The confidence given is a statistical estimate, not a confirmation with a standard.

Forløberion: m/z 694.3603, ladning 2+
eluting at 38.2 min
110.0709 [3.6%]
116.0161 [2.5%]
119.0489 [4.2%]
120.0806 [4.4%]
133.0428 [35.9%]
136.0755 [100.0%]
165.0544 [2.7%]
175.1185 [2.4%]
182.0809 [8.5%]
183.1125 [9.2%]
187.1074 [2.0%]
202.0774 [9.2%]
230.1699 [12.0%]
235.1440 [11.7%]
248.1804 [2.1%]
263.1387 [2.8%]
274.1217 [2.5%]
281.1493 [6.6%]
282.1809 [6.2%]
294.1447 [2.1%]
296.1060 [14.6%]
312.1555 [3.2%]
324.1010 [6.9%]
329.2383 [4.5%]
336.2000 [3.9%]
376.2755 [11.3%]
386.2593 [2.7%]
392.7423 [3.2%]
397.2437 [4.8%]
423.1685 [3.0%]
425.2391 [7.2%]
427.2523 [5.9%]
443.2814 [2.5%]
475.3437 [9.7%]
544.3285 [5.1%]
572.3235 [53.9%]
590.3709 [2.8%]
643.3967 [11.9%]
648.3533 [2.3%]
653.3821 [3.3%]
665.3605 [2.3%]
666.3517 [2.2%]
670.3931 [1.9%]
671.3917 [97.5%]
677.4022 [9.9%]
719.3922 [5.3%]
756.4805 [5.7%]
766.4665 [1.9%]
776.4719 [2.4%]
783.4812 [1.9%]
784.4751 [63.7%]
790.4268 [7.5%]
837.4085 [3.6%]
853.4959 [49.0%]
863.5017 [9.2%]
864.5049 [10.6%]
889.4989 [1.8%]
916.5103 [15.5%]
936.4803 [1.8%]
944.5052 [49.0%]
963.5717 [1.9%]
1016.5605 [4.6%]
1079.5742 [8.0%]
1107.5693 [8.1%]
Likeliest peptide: (+229.16)-VGGEVIC(+57.02)YVY
Estimated confidence: secure, 99%
Mods: a TMT 6/10/11-plex tag on the N-terminus and carbamidomethylation on C7
Precursor mass error: +0.3 ppm
Cleavages seen: 9 of 9
Stretches of unproven order: none
Matched peaks:
136.0755  imm Y
671.3917  b5+
784.4751  b6+
572.3235  b4+
944.5052  b7+
133.0428  imm C(cam)
916.5103  a7+
296.1060  C(+57.02)Y-CO internal
230.1699  whole tag
643.3967  a5+
182.0809  y1+
1107.5693  b8+
1079.5742  a8+
324.1010  C(+57.02)Y internal
281.1493  y2+
756.4805  a6+
544.3285  a4+
329.2383  b1+
653.3821  b5-H2O+
423.1685  C(+57.02)YV internal
263.1387  y2-H2O+
386.2593  b2+
274.1217  IC(+57.02) internal
443.2814  b3+
766.4665  b6-H2O+

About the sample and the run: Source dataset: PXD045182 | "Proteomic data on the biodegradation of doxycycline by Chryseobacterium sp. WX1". Organism(s): Chryseobacterium sp. P567. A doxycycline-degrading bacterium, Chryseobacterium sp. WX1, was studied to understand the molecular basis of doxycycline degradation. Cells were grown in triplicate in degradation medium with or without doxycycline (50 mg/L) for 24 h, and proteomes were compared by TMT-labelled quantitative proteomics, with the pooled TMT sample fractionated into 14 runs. Conditions of this sample: strain: WX1; material: cells; time: 24 h; medium: doxycycline degradation medium. Digestion enzyme: trypsin. MS instrument: Orbitrap Exploris 480 | fragmentation: HCD.